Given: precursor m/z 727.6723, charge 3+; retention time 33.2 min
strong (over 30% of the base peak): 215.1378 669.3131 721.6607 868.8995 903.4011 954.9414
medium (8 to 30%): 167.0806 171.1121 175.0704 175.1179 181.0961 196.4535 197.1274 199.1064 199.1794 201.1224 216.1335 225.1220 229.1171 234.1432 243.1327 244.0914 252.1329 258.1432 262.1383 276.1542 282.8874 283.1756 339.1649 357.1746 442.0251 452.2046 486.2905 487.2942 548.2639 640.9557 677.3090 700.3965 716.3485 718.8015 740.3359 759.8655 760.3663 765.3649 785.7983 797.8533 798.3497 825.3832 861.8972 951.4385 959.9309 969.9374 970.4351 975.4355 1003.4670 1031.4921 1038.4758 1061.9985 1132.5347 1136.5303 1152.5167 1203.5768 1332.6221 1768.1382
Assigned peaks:
234.1432,y2 +SK
765.3649,y6
1136.5303,y9 +EEI
740.3359,y12^2 +DEV
797.8533,y13^2 +D
861.8972,y14^2 +K
969.9374,y16^2 +ES
243.1327,b2 +EI
216.1335,y2-18
225.1220,b2-18
215.1378,a2
721.6607,precursor-18^3
798.3497,y13^2 iso1
970.4351,y16^2 iso1
Hits:
#1 EIESKDDEVEEIRQSC(cam)SK (90%)
Monoisotopic mass: 2179.9903 Da; Mass error: +2.2 ppm; Bond coverage: 7 of 17; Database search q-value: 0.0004; From protein: Myosin XVIIIA (MYO18A, A0A671WV74); Taxon: Sparus aurata; Neutral mass: 2179.995 Da; Stretches of unproven order: E1-I2, E3-S4, D7-V9, E10-I12, R13-C16, S17-K18
Likely also present: SSPTASMSVEATKPEESAQDK, 3+, precursor 727.34. Ions: b2 175.0704, y2 262.1383, y5 548.2639, y6 677.3090, y8 903.4011, y9 1031.4921, y10 1132.5347, y11 1203.5768, y12 1332.6221

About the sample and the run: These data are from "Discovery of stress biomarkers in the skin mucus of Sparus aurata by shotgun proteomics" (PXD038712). The sample originates from Sparus aurata. The sample: material: skin mucus; treatment: hypoxia. Digested with trypsin. Data were collected on Q Exactive.